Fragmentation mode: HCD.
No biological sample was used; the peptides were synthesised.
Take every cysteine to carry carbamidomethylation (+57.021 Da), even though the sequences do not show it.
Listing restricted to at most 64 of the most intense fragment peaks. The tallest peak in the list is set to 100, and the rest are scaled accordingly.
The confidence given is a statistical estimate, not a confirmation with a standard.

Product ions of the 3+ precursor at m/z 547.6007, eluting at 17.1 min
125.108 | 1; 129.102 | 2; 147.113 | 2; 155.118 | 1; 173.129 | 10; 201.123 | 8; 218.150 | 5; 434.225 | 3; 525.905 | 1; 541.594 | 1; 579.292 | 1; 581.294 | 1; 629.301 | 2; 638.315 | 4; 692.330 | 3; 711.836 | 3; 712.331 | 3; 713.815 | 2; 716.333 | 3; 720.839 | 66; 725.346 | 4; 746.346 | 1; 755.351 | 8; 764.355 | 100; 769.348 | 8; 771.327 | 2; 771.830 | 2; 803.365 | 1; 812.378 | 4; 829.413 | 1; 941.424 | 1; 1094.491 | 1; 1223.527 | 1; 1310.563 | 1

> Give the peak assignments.
129.10 y1-H2O; 147.11 y1; 173.13 a2; 201.12 b2; 218.15 y2; 434.23 y4; 541.59 p-H2O+++; 581.29 y5; 638.32 y6; 692.33 y13++; 711.84 y14-H2O++; 712.33 b14++; 720.84 y14++; 725.35 y7; 755.35 y15-H2O++; 764.36 y15++; 812.38 y8; 829.41 b8; 941.42 y9

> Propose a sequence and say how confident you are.
1. LSGGRTQESSGFSEAK (prob. 99%)

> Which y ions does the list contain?
y1, y2, y4, y5, y6, y7, y8, y9, y13, y14 and y15.

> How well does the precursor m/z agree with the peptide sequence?
Using the theoretical m/z of 547.6007, one obtains an error of +0.1 ppm.